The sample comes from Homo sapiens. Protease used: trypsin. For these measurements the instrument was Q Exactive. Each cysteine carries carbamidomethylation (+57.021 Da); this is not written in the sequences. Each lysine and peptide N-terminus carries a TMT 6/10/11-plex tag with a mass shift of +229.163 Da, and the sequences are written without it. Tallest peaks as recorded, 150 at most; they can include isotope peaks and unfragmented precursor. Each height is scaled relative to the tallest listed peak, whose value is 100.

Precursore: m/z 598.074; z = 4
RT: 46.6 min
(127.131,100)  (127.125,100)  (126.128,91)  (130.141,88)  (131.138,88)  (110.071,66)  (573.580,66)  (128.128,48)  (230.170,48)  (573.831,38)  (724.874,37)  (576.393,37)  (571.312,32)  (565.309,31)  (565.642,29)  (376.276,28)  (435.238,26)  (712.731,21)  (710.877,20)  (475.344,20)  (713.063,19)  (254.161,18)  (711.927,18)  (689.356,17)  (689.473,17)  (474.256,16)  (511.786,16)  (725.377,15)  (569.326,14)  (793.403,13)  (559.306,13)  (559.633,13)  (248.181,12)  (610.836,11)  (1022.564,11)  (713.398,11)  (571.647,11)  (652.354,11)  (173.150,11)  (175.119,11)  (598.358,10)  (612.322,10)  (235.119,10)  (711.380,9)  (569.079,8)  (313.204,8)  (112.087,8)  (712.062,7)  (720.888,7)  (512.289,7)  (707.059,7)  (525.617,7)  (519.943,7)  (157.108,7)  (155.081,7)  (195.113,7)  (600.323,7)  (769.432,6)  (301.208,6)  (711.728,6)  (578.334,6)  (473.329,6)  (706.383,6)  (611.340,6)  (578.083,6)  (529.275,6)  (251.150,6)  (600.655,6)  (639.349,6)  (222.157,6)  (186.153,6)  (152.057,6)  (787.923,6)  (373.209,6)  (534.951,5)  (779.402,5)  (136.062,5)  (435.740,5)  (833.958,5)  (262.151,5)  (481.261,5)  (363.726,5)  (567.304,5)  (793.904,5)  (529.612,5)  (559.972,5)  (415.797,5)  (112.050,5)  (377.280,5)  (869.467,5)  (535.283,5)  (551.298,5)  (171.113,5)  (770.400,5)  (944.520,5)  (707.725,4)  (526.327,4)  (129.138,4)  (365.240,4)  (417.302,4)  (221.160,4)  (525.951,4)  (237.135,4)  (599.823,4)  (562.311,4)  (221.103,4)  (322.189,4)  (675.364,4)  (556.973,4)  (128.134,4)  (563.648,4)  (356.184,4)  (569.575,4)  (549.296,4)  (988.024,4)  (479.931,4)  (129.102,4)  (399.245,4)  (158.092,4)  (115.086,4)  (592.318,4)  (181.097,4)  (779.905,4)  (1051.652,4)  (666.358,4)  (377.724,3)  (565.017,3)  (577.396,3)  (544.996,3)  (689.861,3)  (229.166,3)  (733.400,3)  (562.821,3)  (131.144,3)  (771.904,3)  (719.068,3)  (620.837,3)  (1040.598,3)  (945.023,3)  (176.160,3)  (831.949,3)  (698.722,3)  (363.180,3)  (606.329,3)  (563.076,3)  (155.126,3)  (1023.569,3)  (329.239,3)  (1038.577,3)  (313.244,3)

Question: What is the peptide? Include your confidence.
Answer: {"AVS[Phospho]REDSQRPGAHLTVK": "confident, 99%"}

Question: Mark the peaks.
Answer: 110.071 imm. H, 112.087 imm. R-NH3, 126.128 tag reporter, 127.125 tag reporter, 127.131 tag reporter, 128.128 tag reporter, 128.134 tag reporter, 129.138 tag reporter, 130.141 tag reporter, 131.138 tag reporter, 131.144 tag reporter, 230.170 cleaved tag, 301.208 b1, 313.204 b4-H3PO4^2+, 322.189 AHL internal, 363.180 PGAH internal, 376.276 y1, 377.280 y1 isotope, 377.724 b5-H3PO4^2+, 435.238 b6-H3PO4^2+, 435.740 b6-H3PO4^2+ isotope, 475.344 y2, 526.327 y8^2+, 573.580 parent-H3PO4^4+, 573.831 parent-H3PO4^4+ isotope, 576.393 y3, 577.396 y3 isotope, 620.837 b9-H3PO4^2+, 689.473 y4, 711.927 y11^2+, 769.432 y12^2+, 833.958 y13^2+, 869.467 b6-H3PO4, 1051.652 y8

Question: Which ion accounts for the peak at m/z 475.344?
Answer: The annotation at m/z 475.344 is y2, which stands for the last 2 residues (VK), charge 1+.